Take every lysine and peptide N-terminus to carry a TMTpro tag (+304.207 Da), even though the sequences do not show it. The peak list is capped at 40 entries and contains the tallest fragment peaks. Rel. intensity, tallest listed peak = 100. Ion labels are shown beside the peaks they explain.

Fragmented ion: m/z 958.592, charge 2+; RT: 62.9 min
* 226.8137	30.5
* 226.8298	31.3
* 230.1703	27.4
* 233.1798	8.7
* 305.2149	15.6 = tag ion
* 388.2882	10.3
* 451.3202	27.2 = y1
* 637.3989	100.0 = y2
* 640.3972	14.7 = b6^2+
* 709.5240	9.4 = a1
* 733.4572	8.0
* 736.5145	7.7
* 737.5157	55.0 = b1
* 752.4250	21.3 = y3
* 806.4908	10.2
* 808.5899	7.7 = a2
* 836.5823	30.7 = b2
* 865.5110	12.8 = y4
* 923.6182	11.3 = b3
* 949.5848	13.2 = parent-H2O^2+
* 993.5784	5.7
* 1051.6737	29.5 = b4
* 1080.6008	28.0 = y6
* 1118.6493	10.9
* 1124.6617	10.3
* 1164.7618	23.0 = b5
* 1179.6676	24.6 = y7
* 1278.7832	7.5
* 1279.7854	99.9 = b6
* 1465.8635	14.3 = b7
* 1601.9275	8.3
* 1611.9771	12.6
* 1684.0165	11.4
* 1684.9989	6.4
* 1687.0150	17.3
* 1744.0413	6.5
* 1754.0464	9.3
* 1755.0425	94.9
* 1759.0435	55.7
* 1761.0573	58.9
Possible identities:
1. KVSQLDWK: 0.99
Modified residues: only the fixed ones
Formula: C70[13C]21H149N15[15N]6O22
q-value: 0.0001
Measured neutral mass: 1915.169 Da

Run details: Proteins were proteolysed with trypsin. The instrument in this experiment was Orbitrap Fusion Lumos.